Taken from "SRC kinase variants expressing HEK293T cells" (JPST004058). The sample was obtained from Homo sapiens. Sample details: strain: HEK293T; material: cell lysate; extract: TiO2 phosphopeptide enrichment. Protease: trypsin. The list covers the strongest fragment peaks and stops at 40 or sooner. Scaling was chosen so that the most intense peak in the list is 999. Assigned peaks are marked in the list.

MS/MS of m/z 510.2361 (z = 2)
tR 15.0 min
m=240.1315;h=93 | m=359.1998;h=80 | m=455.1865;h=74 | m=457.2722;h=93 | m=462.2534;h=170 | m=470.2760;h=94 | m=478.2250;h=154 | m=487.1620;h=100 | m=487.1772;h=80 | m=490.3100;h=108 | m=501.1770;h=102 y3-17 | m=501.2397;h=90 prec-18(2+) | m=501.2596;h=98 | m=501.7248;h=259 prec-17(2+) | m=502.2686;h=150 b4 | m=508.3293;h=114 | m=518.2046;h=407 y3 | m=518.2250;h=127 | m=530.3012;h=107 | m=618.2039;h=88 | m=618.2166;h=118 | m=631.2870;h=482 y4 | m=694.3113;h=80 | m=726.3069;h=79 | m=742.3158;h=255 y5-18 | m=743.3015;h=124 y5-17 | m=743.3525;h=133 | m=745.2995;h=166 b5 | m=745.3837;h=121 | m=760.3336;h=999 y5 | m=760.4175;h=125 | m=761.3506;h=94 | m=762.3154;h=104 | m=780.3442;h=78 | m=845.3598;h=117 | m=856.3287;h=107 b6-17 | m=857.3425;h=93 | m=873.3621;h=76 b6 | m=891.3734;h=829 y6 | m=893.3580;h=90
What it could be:
1) KMEIY(ph)QK (confidence 99%)
Formula: C42H71N10O15PS
Calculated mass: 1018.4559 Da
Cleavages seen: 6 of 6
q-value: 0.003
Source protein: CDK-activating kinase assembly factor MAT1 (MNAT1, P51948)
Order taken from the database: none